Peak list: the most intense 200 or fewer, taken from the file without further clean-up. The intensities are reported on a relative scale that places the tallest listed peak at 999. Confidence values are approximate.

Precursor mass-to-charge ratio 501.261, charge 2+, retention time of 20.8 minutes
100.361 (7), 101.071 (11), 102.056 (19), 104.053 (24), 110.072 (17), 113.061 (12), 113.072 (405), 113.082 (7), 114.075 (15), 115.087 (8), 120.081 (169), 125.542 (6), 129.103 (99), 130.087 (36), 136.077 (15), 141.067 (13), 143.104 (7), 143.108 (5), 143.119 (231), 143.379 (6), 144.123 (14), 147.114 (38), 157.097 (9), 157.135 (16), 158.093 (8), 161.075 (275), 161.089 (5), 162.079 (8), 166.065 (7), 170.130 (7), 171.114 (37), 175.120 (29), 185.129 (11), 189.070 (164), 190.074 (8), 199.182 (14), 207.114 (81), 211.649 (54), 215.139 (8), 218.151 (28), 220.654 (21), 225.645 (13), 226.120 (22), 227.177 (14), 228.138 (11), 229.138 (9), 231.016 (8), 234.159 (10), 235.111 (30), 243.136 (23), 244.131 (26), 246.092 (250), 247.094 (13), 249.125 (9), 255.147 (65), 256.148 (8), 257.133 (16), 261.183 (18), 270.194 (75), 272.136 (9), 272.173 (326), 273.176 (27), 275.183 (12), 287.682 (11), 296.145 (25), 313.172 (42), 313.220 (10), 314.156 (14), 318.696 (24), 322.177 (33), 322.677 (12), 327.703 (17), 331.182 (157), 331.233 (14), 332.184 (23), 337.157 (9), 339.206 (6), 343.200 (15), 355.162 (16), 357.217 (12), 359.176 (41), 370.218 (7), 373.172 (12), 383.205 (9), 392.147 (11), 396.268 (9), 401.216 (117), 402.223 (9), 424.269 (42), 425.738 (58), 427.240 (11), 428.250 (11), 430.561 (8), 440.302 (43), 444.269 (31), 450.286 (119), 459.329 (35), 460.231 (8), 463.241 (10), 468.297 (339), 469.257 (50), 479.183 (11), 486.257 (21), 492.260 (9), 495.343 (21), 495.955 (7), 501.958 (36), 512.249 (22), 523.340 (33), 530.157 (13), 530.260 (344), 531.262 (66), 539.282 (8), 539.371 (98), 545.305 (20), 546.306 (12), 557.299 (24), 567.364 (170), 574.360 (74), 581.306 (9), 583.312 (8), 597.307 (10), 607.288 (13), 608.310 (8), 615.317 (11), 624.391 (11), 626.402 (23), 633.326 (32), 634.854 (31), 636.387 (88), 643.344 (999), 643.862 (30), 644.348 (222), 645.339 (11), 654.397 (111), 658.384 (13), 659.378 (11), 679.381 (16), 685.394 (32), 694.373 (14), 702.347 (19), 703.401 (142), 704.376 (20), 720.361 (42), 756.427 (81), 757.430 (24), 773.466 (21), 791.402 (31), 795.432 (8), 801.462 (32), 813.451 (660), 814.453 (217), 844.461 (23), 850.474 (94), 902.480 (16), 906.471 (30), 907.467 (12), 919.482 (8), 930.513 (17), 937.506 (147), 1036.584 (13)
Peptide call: GMGILEEPR, probability 99%
Modifications: none
Monoisotopic mass: 1000.5012 Da
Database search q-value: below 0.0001
From protein: 4Fe-4S ferredoxin, iron-sulphur binding, conserved site (DEACI_0673, A0A8S0WLJ0)
Protein positions: 406-414
Organism: Acididesulfobacillus acetoxydans
Order taken from the database: G1-M2
Interpreted peaks: 175.120 y1; 272.173 y2; 401.216 y3; 530.260 y4; 643.344 y5; 322.177 y5++; 756.427 y6; 813.451 y7; 189.070 b2; 246.092 b3; 359.176 b4; 158.093 y1-NH3; 255.147 y2-NH3; 383.205 y3-H2O; 512.249 y4-H2O; 313.172 y5-H2O++; 161.075 a2; 331.182 a4; 492.260 precursor-H2O++; 143.119 int. GI-CO; 171.114 int. GI; 199.182 int. IL-CO; 215.139 int. LE-CO; 227.177 int. IL; 243.136 int. LE; 102.056 Imm-E; 104.053 Imm-M; 144.123 int. GI-CO M+1; 162.079 a2 M+1; 190.074 b2 M+1; 247.094 b3 M+1; 256.148 y2-NH3 M+1; 273.176 y2 M+1; 322.677 y5++ M+1; 332.184 a4 M+1; 402.223 y3 M+1; 531.262 y4 M+1; 644.348 y5 M+1; 757.430 y6 M+1; 814.453 y7 M+1
Likely co-fragmented peptide: RLPTVSFEDKLAK (3+), giving 147.114 y1; 218.151 y2; 270.194 b2; 459.329 y4; 468.297 b4; 567.364 b5; 574.360 y5; 654.397 b6; 703.401 y6; 801.462 b7; 850.474 y7; 930.513 b8; 937.506 y8

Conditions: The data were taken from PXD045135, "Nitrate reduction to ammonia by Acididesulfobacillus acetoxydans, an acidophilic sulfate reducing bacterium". Sample from Acididesulfobacillus acetoxydans. Sample conditions: strain: DSM 29876; material: cells; medium: anoxic basal medium with glycerol and yeast extract; time: mid-exponential phase; treatment: sulfate as electron acceptor (20 mM sulfate). Protein cleavage by trypsin. MS2 spectra: HCD, acquired on Orbitrap Exploris 480.